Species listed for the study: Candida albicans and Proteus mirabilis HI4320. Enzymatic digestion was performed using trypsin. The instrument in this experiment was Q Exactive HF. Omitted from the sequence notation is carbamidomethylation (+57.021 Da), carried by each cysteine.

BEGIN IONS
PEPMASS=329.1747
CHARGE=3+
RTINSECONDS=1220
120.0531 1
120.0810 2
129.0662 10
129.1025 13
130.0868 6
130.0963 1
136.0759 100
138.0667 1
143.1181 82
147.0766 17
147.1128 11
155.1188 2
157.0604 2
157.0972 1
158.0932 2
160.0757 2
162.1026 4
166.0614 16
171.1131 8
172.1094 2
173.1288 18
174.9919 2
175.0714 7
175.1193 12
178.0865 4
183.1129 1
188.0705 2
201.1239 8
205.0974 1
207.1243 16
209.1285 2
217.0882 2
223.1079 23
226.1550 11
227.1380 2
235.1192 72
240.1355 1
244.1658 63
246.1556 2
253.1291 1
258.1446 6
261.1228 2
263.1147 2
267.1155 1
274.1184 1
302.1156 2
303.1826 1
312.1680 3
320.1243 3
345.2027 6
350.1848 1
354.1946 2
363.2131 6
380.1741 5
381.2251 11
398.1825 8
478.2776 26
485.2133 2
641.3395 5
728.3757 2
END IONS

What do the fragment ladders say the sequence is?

With a charge of 3+, the precursor at m/z 329.1747 amounts to 984.502 Da as a neutral molecule.

Reading the y ions from the C-terminus, with water plus a proton (19.018) as the start:
y1 147.1128: +128.0950 = K
y2 244.1658: +97.0530 = P
y3 381.2251: +137.0593 = H
y4 478.2776: +97.0525 = P
y5 641.3395: +163.0619 = Y
y6 728.3757: +87.0362 = S
Difference between MH+ and the last y ion: 257.13 = a mass that would fit A + W, or E + K, or R + T

With a proton (1.007) as the starting point, the b ladder from the N-terminus reads:
b2 171.1131: +170.1058 = a mass that would fit A + V, or G + L/I
b3 258.1446: +87.0315 = S

The steps fix <170.1058>SSYPHPK, where a mass stands for residues that they leave open.

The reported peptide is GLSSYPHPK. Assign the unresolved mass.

- GL: calculated 170.106, observed 170.1058
Whole peptide: calculated 984.503 Da, measured 984.502.

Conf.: 0.99
Fragment ions: 129.1025 (y1-H2O) | 130.0868 (y1-NH3) | 136.0759 (imm(Y)) | 143.1181 (a2) | 147.0766 (int. SS-CO) | 147.1128 (y1) | 157.0604 (int. SS-H2O) | 171.1131 (b2) | 173.1288 (int. LS-CO) | 175.0714 (int. SS) | 183.1129 (int. LS-H2O) | 201.1239 (int. LS) | 207.1243 (int. PH-CO) | 226.1550 (y2-H2O) | 227.1380 (y2-NH3) | 235.1192 (int. PH) | 240.1355 (b3-H2O) | 244.1658 (y2) | 258.1446 (b3) | 261.1228 (int. YP) | 363.2131 (y3-H2O) | 381.2251 (y3) | 398.1825 (int. YPH) | 478.2776 (y4) | 485.2133 (int. SYPH) | 641.3395 (y5) | 728.3757 (y6)